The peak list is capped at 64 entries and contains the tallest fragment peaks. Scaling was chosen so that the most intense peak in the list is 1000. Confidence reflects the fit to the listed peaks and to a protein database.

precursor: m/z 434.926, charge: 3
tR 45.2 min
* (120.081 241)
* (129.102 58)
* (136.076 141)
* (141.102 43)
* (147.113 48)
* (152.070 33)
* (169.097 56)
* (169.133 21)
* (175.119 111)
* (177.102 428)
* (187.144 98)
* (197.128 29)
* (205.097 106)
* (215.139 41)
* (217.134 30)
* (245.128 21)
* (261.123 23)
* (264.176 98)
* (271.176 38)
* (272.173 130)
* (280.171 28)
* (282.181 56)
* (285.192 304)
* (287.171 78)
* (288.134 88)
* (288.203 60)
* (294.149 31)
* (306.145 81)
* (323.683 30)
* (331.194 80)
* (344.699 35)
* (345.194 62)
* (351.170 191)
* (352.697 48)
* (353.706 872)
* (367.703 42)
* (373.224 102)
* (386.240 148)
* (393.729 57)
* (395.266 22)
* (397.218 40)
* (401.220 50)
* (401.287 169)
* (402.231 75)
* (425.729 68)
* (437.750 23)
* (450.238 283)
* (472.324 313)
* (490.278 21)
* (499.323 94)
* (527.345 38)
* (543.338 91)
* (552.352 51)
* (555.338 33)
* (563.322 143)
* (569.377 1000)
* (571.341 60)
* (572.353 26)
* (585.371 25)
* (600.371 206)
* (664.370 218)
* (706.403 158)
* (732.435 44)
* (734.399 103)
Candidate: (+42.01)-RKPFYPALIR
Match confidence: 40%
Other candidates: none
Annotated peaks:
569.38 → y(5)
472.32 → y(4)
285.19 → y(5)++
120.08 → F immonium
401.29 → y(3)
706.40 → a(5)
136.08 → Y immonium
175.12 → y(1)
734.40 → b(5)
373.22 → int KPF
543.34 → a(4)
288.20 → y(2)
571.34 → b(4)
282.18 → int PAL
552.35 → y(5)-NH3
732.44 → y(6)
367.70 → b(5)++
271.18 → y(2)-NH3
395.27 → int PALI

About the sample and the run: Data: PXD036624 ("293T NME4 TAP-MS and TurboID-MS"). Derived from Homo sapiens. Stable HEK293T cells expressing SFB-tagged or TurboID-fused NME4; membrane and soluble fractions pooled; affinity purification (TAP or streptavidin); SDS-PAGE gel bands in-gel trypsin digested; nano reverse-phase C18 LC-MS/MS on an Orbitrap. Experimental condition: strain: HEK293T; material: cells; treatment: bait: NME4. Proteolytic enzyme: trypsin. Run on Q Exactive HF, fragmented with HCD.